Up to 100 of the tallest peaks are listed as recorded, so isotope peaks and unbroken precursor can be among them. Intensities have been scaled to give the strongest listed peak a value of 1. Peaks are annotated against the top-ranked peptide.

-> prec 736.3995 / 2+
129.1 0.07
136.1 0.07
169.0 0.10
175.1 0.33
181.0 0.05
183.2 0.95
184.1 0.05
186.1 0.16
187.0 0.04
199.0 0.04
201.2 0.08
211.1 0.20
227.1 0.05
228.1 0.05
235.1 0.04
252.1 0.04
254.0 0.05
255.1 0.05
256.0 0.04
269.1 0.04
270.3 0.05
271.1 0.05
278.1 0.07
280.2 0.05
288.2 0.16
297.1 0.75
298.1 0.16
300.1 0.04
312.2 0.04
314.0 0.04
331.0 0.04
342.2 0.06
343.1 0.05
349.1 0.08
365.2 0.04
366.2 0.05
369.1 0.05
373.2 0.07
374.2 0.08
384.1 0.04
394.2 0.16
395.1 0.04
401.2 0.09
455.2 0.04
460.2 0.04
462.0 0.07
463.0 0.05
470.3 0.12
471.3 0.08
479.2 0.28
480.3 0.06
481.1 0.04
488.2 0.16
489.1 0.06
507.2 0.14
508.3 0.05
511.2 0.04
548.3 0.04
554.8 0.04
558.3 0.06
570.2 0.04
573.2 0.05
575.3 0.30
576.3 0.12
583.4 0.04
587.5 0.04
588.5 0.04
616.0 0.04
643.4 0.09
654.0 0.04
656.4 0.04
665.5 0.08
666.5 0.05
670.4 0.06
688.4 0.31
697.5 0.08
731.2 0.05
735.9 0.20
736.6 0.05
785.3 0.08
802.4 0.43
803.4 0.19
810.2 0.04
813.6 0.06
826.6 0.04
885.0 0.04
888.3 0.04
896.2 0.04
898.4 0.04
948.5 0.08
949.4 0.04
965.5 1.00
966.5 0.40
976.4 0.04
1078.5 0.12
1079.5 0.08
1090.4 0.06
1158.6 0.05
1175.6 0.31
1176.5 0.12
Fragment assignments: y8 at 965.5 | b3 at 297.1 | y7 at 802.4 | y8 13C at 966.5 | y1 at 175.1 | y6 at 688.4 | y10 at 1175.6 | y5 at 575.3 | a5 at 479.2 | y7 13C at 803.4 | y2 at 288.2 | b4 at 394.2 | y4 at 488.2 | b5 at 507.2 | y9 at 1078.5 | y4-H2O at 470.3 | y5 13C at 576.3 | y10 13C at 1176.5 | b2 at 169.0 | y3 at 401.2 | y11-H2O++ at 643.4 | y9 13C at 1079.5 | y8-NH3 at 948.5 | immonium Y at 136.1 | y5-NH3 at 558.3 | y2-NH3 at 271.1 | y10-NH3 at 1158.6 | b5 13C at 508.3 | a4 at 366.2 | b4 13C at 395.1 | a3 at 269.1 | y8-NH3 13C at 949.4
Likeliest peptide: (-nh3)-QGQPIYNISSLLR (0.99)
PTMs: ammonia loss on the N-terminus
Calculated monoisotopic mass: 1470.7831 Da
Mass error: +0.9 ppm
Share of listed intensity explained: 56%
Backbone bonds with an ion: 11 of 12
Protein: Syntaphilin (Snph, B5DF41)
Residues: 462-474
Order not fixed by the main ion series: Q1-G2

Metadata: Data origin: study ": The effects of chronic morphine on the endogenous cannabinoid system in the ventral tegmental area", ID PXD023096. This sample is of Rattus norvegicus origin. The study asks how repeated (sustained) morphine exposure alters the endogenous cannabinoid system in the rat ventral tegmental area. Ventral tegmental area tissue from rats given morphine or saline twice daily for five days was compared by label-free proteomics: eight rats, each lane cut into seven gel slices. Sample conditions: strain: Sprague Dawley; material: ventral tegmental area tissue; extract: RIPA lysate, SDS-PAGE in-gel trypsin digest. The peptides were measured on Orbitrap Fusion Lumos. Fragment tolerance: 0.5 m/z.